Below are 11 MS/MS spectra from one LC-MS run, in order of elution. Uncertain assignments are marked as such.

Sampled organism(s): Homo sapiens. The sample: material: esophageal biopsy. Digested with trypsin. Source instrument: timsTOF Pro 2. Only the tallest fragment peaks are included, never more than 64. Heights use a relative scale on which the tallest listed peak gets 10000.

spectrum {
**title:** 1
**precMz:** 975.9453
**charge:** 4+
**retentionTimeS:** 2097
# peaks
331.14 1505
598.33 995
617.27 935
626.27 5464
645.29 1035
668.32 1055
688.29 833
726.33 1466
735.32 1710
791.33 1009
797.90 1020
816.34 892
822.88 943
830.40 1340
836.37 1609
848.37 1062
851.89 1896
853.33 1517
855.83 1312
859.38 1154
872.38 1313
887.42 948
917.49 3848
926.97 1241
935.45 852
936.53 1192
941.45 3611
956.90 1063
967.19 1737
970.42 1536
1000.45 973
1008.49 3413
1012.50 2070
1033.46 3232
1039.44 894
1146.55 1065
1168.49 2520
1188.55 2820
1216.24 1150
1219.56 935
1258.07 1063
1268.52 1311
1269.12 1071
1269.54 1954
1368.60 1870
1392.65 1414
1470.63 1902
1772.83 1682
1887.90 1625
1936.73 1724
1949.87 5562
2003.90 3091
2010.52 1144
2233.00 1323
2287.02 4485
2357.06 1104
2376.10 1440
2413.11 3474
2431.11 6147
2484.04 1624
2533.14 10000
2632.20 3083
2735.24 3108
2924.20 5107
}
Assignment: EQDRAH(ox)QTGETVTGSGTQTQAGATQTVEQDSSHQTGR (0.35)
Assigned peaks: {"2533.14": "y25", "626.27": "b11-H2O(2+)", "2632.20": "y26", "1168.49": "b10", "1269.54": "b11", "1368.60": "b12", "735.32": "b13(2+)", "1772.83": "y17", "726.33": "b13-H2O(2+)", "2357.06": "y23-H2O", "1258.07": "y25-H2O(2+)", "668.32": "y6-NH3", "822.88": "y15(2+)", "1039.44": "b9"}

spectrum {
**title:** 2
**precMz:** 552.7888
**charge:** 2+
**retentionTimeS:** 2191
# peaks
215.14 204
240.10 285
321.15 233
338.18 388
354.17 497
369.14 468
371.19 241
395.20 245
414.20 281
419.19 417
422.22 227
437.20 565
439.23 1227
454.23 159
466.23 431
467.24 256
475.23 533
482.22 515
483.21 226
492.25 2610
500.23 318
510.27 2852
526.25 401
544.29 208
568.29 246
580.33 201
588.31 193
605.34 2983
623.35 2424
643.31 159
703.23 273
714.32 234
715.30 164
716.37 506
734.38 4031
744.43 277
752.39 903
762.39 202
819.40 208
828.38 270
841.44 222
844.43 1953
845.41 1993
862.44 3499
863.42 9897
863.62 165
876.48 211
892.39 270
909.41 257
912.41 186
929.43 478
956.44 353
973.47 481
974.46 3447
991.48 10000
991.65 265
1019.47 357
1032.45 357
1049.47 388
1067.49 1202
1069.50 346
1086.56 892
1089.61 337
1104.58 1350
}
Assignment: LEQEIAT(-h2o)YR (0.50)
Assigned peaks: {"991.48": "y8", "734.38": "y6", "862.44": "y7", "974.46": "y8-NH3", "605.34": "y5", "492.25": "y4", "845.41": "y7-NH3", "844.43": "y7-H2O", "475.23": "y4-NH3", "482.22": "b4-H2O", "716.37": "y6-H2O", "973.47": "y8-H2O", "338.18": "y2", "500.23": "b4", "371.19": "b3", "321.15": "y2-NH3", "483.21": "b4-NH3", "215.14": "a2", "588.31": "y5-NH3"}

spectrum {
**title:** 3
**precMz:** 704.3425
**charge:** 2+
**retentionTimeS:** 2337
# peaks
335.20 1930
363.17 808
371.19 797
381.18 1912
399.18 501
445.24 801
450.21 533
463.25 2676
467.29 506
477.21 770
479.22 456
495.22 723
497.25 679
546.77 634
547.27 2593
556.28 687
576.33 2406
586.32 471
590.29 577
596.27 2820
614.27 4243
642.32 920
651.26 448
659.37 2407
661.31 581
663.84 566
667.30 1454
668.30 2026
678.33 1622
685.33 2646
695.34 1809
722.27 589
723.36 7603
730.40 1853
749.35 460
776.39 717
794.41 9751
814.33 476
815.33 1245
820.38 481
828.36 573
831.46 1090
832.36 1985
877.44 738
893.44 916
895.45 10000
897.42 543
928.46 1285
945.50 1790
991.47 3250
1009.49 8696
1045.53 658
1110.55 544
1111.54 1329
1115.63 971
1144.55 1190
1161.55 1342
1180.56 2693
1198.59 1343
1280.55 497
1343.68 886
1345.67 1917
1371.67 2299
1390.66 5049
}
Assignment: EVS(-h2o)TNTAM(ox)IQTSK (0.65); else EVST(-h2o)NTAM(ox)IQTSK (0.20)
Assigned peaks, assuming the first: {"895.45": "y8", "794.41": "y7", "1009.49": "y9", "723.36": "y6", "614.27": "b6", "596.27": "b6-H2O", "463.25": "y4", "685.33": "b7", "547.27": "y10-NH3(2+)", "659.37": "y6-CH4SO", "576.33": "y5", "668.30": "b7-NH3", "832.36": "b8", "335.20": "y3", "381.18": "b4-H2O", "695.34": "prec-H2O(2+)", "945.50": "y9-CH4SO", "667.30": "b7-H2O", "1161.55": "y11-H2O", "815.33": "b8-NH3", "831.46": "y8-CH4SO", "445.24": "y4-H2O", "877.44": "y8-H2O", "495.22": "b5-H2O", "776.39": "y7-H2O", "546.77": "y10-H2O(2+)", "590.29": "y11(2+)", "1110.55": "y10", "399.18": "b4", "814.33": "b8-H2O"}

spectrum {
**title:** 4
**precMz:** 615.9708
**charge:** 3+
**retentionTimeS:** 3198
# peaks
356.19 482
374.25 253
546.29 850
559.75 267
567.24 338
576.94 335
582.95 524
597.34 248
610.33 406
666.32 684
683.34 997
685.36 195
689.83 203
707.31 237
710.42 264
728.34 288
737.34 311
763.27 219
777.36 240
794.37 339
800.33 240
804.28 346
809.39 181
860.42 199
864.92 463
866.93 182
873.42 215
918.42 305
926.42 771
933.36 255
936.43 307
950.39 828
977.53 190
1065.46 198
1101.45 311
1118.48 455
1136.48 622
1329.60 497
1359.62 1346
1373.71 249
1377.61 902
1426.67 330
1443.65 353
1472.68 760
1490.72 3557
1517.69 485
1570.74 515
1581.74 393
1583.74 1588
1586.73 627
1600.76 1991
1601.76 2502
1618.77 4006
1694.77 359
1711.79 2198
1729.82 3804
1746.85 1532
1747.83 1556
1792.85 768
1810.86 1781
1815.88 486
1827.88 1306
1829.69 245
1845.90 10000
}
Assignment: VQQLQISVDQHGDNLK and an aluminium ion in place of three protons (+23.958 Da), position not fixed by the fragments (0.90)
Assigned peaks: {"1845.90": "prec", "1618.77": "y14", "1729.82": "y15-NH3", "1490.72": "y13", "1601.76": "y14-NH3", "1600.76": "y14-H2O", "1746.85": "y15", "1359.62": "y12-H2O", "683.34": "y6", "1377.61": "y12", "546.29": "y5", "950.39": "y8", "1472.68": "b13", "666.32": "y6-NH3", "1586.73": "b14", "1136.48": "y10", "582.95": "y15(3+)", "356.19": "b3", "864.92": "y15-H2O(2+)", "1118.48": "y10-H2O", "794.37": "y7-NH3", "737.34": "y13-NH3(2+)", "728.34": "b13-NH3(2+)", "559.75": "y10-H2O(2+)", "710.42": "b6", "933.36": "y8-NH3", "374.25": "y3", "597.34": "b5"}

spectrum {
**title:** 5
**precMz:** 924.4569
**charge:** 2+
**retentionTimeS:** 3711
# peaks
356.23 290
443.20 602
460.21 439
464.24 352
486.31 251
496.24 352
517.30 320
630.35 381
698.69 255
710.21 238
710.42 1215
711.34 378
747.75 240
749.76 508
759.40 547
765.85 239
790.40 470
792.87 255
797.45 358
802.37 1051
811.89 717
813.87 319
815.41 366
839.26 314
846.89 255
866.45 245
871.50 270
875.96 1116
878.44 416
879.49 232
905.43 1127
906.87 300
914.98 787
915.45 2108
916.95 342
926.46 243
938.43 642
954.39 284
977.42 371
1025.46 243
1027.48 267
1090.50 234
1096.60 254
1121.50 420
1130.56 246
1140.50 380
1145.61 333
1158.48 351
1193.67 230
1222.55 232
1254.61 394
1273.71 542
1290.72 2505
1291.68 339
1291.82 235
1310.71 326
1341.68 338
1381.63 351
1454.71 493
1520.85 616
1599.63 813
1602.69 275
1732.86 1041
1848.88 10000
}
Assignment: QTFT(ph)PPPQLQQQQVK (0.70)
Assigned peaks: {"1290.72": "y11", "915.45": "prec-H2O(2+)", "1520.85": "y13-H3PO4", "1273.71": "y11-NH3", "1454.71": "y12-NH3", "460.21": "b4-H3PO4", "630.35": "y5", "977.42": "b8", "871.50": "y7", "1096.60": "y9", "1090.50": "b9", "1193.67": "y10"}

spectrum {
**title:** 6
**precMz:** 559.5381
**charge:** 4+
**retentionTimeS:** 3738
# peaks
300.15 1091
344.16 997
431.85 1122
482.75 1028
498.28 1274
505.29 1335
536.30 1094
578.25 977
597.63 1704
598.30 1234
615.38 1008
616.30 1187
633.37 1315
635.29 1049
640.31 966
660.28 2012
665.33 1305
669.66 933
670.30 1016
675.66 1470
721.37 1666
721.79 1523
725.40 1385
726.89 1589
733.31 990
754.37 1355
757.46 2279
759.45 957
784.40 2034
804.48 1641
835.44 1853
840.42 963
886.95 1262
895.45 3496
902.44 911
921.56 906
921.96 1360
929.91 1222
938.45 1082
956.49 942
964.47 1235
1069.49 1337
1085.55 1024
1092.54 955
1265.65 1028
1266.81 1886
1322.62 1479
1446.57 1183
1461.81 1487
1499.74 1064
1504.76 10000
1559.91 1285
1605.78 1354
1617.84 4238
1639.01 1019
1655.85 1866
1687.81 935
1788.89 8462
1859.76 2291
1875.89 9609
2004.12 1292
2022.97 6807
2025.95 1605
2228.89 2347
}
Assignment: IVFSGNLFQHQEDSKKW(ox)R (0.70)
Assigned peaks: {"1504.76": "y11", "1875.89": "y15", "1788.89": "y14", "2022.97": "y16", "1617.84": "y12", "835.44": "y6", "505.29": "y3", "964.47": "y7", "938.45": "y15(2+)", "482.75": "y7(2+)", "1092.54": "y8"}

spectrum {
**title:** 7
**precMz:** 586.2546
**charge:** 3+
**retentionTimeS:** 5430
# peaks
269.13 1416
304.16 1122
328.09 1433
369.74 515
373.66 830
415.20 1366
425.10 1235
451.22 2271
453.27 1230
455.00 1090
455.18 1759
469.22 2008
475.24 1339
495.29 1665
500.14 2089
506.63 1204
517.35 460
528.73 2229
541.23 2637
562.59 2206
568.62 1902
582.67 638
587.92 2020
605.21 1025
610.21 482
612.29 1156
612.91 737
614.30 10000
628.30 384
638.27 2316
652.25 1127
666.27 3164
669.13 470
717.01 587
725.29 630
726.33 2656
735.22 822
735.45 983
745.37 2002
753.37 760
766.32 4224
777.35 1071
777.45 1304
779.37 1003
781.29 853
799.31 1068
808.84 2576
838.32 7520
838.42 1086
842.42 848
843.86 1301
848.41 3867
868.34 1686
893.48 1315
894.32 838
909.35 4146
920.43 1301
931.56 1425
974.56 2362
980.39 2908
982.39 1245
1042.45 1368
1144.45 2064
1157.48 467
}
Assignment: AAGDVDIGDAAYYFER with an aluminium ion in place of three protons (+23.958 Da); the site is not settled (0.40)
Assigned peaks: {"614.30": "y4", "838.32": "b9", "909.35": "b10", "848.41": "y6", "666.27": "b7", "980.39": "b11", "451.22": "y7-H2O(2+)", "304.16": "y2", "777.35": "y5"}

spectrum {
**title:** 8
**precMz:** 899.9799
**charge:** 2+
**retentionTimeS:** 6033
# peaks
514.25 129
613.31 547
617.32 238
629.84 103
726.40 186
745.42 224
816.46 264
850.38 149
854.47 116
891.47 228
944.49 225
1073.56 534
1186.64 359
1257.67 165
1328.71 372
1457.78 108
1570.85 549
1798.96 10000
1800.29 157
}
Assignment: VELEAALQQ(deam)AKEELAR (0.85); else VELEAALQ(deam)QAKEELAR (0.15)
Assigned peaks, assuming the first: {"1570.85": "y14", "613.31": "b6", "1073.56": "y9", "1328.71": "y12", "1186.64": "y10", "816.46": "y7", "617.32": "y5", "891.47": "prec-NH3(2+)", "745.42": "y6", "726.40": "b7", "1257.67": "y11", "854.47": "b8", "1457.78": "y13"}

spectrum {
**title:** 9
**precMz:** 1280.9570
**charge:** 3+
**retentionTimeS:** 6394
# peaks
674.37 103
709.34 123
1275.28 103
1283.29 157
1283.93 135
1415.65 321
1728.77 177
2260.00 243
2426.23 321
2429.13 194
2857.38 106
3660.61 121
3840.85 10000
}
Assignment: AKQVVSVVQDEEVGLPFEASPESPPPAS(ph)PDGVTEIR (0.55)
Assigned peaks: {"3840.85": "prec", "1415.65": "y13", "2426.23": "b23", "2260.00": "y21", "1728.77": "y16", "2857.38": "b28-H3PO4", "1275.28": "prec-NH3(3+)", "674.37": "y6"}

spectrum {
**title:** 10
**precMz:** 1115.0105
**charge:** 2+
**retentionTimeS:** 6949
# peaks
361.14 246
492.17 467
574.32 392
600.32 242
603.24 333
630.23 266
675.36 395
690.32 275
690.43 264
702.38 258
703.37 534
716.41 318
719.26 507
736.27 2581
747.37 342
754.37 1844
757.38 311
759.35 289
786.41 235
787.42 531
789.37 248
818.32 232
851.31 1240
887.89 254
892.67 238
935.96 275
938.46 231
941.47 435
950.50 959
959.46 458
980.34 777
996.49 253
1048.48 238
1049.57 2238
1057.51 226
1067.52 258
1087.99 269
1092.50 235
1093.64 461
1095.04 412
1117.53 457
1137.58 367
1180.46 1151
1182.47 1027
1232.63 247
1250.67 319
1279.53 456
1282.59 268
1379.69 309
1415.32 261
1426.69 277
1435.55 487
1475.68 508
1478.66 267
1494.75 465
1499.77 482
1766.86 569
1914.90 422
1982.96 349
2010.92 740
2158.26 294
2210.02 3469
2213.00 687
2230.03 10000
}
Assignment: SFIKDYPVVSIEDPFDQDD (0.90)
Assigned peaks: {"736.27": "y6", "1049.57": "b9", "754.37": "b6", "851.31": "y7", "1180.46": "y10", "950.50": "b8", "980.34": "y8", "1475.68": "y13", "719.26": "y6-NH3", "492.17": "y4", "1279.53": "y11", "747.37": "b13(2+)", "603.24": "int PFDQD", "1048.48": "b18(2+)"}

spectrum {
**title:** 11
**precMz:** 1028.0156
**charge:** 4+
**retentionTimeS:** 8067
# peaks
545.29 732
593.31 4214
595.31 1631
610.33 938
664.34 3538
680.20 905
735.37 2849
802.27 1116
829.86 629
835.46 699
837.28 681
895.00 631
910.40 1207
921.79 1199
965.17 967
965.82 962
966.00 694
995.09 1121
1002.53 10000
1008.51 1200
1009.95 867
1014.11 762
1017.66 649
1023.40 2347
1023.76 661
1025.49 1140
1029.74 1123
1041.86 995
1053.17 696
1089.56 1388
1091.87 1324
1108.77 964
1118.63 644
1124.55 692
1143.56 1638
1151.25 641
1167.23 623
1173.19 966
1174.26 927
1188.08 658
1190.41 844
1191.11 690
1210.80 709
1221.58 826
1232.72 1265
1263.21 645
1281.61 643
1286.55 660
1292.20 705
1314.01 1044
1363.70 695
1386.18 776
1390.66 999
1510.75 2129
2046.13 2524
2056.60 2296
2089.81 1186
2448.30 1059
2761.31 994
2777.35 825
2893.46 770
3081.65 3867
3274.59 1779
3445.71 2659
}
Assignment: LPEEWSQWLGGSSWP(ox)GYVRPLPPAAIESPAVAAPAYSR (0.25)
Assigned peaks: {"1002.53": "y10", "593.31": "y5", "664.34": "y6", "735.37": "y7", "3445.71": "b32", "1510.75": "b27(2+)", "1089.56": "y11", "2448.30": "y24-H2O", "2761.31": "b25-NH3", "1221.58": "b21(2+)", "545.29": "y11(2+)", "1023.76": "prec-NH3(4+)"}